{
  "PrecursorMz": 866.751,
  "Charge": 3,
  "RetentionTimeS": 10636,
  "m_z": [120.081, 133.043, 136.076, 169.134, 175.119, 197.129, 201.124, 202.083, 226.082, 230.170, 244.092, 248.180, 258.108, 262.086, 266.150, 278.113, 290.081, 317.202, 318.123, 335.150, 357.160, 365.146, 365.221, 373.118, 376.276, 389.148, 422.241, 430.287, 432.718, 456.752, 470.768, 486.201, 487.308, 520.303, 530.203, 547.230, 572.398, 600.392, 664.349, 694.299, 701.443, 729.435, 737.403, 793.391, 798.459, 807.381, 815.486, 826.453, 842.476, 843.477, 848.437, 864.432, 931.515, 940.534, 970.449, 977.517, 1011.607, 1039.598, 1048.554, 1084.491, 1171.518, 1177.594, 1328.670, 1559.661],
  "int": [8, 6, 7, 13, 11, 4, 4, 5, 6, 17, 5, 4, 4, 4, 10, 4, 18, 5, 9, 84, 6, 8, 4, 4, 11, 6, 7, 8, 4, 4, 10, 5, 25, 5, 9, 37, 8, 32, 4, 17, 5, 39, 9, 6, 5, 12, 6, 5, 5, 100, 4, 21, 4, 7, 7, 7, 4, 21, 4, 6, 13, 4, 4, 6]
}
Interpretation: (+229.16)-SLGIENPVC(+57.02)EVSNYLFPDC(+57.02)R (0.90)
Molecular formula: C110[13C]4H177N28[15N]O36S2 | Theoretical neutral mass: 2597.2457 Da | Share of listed intensity explained: 81% | Bond coverage: 17 of 19
Assigned peaks: 120.081 [imm F], 133.043 [imm C(cam)], 136.076 [imm Y], 169.134 [internal-PV-28], 175.119 [y1], 197.129 [internal-PV], 202.083 [internal-SN], 226.082 [internal-EN-18], 230.170 [intact tag], 244.092 [internal-EN], 262.086 [internal-C(+57.02)E-28], 278.113 [internal-NY], 290.081 [internal-C(+57.02)E], 317.202 [b1], 318.123 [y2-17], 335.150 [y2], 357.160 [internal-PVC(+57.02)], 365.146 [internal-SNY], 373.118 [internal-PDC(+57.02)], 389.148 [internal-VC(+57.02)E], 430.287 [b2], 486.201 [internal-PVC(+57.02)E], 487.308 [b3], 530.203 [y4-17], 547.230 [y4], 572.398 [a4], 600.392 [b4], 694.299 [y5], 701.443 [a5], 729.435 [b5], 807.381 [y6], 815.486 [a6], 826.453 [b6-17], 843.477 [b6], 940.534 [b7], 970.449 [y7], 1011.607 [a8], 1039.598 [b8], 1084.491 [y8], 1171.518 [y9], 1328.670 [b10], 1559.661 [y12]

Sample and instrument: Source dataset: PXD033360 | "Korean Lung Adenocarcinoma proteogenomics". Sample: Homo sapiens. Proteogenomic study of lung adenocarcinoma in never-smokers lacking EGFR and ALK alterations, integrating genome, transcriptome and TMT-based proteome and phosphoproteome of tumors and adjacent normal tissue. Tumors were classified into proliferation, immune, angiogenesis and metabolism subgroups with distinct outcomes. Each run is one high-pH fraction of a TMT 10-plex set mixing several patients' samples. Cleavage enzyme: trypsin. MS/MS on Q Exactive, fragmentation by HCD.